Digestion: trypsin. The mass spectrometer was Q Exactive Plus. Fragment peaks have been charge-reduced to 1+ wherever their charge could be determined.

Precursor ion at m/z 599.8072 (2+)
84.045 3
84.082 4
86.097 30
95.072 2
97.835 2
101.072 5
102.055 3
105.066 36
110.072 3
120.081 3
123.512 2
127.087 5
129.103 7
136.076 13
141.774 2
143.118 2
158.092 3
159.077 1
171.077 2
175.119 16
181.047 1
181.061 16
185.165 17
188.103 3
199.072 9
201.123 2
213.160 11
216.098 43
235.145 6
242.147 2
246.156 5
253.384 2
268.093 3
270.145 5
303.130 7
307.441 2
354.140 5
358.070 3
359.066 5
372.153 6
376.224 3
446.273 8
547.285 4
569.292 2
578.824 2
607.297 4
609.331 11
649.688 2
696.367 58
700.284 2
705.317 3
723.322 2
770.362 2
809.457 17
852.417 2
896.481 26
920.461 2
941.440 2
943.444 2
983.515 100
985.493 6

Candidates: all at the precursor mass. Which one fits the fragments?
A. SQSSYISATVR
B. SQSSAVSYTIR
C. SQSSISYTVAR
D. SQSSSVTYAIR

C, which is SQSSISYTVAR. Matching the b and y ions to the spectrum gives 7 for A, 6 for B, 10 for C and 6 for D.

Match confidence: 99%
Peaks accounted for:
immonium Q-17 84.045
immonium L/I 86.097
immonium Q 101.072
immonium Y 136.076
y1-17 158.092
y1 175.119
a2 188.103
b2-17 199.072
int SI 201.123
b2 216.098
y2 246.156
b3 303.130
b4-18 372.153
y4 446.273
y10-18^2+ 547.285
y5 609.331
y6 696.367
y7 809.457
y8 896.481
y9 983.515